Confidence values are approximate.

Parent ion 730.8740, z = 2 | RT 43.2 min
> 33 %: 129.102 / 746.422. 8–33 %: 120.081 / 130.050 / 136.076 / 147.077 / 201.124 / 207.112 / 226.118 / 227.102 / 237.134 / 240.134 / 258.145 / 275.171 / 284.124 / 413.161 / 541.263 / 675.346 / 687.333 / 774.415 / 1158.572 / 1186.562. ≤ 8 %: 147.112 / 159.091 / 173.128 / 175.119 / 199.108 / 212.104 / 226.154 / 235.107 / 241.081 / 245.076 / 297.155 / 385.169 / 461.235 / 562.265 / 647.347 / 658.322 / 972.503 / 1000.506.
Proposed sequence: RFEELVPEGEKQ
Certainty: 0.99
Could also be: n/a
Calculated monoisotopic mass: 1459.7307 Da
Precursor mass error: +1.9 ppm
Intensity explained: 46%
Backbone bonds with an ion: 6 of 11
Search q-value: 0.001
Assignments:
y1 147.077
y2 275.171
y4 461.235
y6 687.333
b4 562.265
b5 675.346
b6 774.415
b8 1000.506
b10 1186.562
y1-NH3 130.050
y2-NH3 258.145
b5-NH3 658.322
a5 647.347
a6 746.422
a10 1158.572
PEG internal 284.124
PEGEK internal 541.263
imm F 120.081

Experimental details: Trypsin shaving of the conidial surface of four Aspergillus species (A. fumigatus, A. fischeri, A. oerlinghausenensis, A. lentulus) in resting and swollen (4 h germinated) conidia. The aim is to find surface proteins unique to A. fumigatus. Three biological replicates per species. Experimental condition: material: conidial surface peptides (trypsin shaving); medium: potato dextrose agar. The peptides come from proteins digested with trypsin. What were the spectra measured on? Q Exactive HF.